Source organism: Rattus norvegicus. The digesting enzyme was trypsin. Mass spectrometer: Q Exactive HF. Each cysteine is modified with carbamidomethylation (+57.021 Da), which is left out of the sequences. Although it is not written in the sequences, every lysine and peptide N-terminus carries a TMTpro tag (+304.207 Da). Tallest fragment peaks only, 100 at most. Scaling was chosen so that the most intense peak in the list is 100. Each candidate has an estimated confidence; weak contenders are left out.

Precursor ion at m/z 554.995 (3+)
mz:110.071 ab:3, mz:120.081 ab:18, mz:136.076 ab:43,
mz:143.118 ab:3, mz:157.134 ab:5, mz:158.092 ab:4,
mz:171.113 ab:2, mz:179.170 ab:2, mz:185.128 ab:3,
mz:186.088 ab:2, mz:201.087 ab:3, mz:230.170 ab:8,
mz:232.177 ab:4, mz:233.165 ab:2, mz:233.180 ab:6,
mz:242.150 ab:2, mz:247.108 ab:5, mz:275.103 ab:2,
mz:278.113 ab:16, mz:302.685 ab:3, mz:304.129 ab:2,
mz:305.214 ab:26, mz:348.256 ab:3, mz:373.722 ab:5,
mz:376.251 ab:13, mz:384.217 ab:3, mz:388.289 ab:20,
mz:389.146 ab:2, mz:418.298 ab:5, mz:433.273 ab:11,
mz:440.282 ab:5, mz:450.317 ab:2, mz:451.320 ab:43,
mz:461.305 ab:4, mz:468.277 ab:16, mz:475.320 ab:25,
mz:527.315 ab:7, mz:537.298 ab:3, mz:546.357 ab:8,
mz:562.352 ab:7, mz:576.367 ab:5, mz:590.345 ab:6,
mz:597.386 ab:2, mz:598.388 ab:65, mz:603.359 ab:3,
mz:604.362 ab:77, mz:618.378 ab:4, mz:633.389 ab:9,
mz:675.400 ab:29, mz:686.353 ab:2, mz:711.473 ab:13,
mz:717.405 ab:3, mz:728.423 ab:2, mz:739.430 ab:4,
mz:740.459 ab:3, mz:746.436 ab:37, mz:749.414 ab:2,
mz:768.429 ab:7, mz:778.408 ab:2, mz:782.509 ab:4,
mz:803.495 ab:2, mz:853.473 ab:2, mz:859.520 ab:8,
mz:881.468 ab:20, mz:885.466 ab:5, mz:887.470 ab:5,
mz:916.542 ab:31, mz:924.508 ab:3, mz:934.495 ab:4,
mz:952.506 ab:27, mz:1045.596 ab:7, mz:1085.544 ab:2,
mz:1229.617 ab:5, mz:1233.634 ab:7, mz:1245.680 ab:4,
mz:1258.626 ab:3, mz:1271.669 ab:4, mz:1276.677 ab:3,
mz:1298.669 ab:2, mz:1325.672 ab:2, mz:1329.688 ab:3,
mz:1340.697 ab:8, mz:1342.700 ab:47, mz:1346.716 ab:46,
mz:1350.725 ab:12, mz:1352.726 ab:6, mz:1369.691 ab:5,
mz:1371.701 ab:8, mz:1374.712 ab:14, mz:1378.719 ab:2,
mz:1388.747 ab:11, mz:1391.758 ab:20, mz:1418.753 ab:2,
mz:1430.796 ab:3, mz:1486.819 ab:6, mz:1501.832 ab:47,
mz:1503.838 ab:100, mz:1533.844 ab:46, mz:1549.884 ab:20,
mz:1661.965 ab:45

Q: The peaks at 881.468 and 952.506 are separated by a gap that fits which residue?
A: Subtraction gives 71.038, which matches the residue mass of alanine (A) (71.037).

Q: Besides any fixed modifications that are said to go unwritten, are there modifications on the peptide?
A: No.

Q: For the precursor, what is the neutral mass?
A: First m/z − 1.00728, then × 3: 1661.963 Da.

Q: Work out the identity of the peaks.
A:
  604.36 b3
  598.39 y2
  451.32 y1
  136.08 Y immonium
  952.51 b6
  305.21 tag ion
  475.32 b2
  881.47 b5
  120.08 F immonium
  376.25 b1
  711.47 y3
  576.37 a3
  782.51 y4
  934.50 b6-H2O
  924.51 a6
  348.26 a1
  749.41 b4-H2O
  853.47 a5

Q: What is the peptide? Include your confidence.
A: AVEYNALFK
Conf.: 99%

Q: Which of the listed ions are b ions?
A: b1, b2, b3, b5 and b6.

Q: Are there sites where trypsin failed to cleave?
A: No missed sites.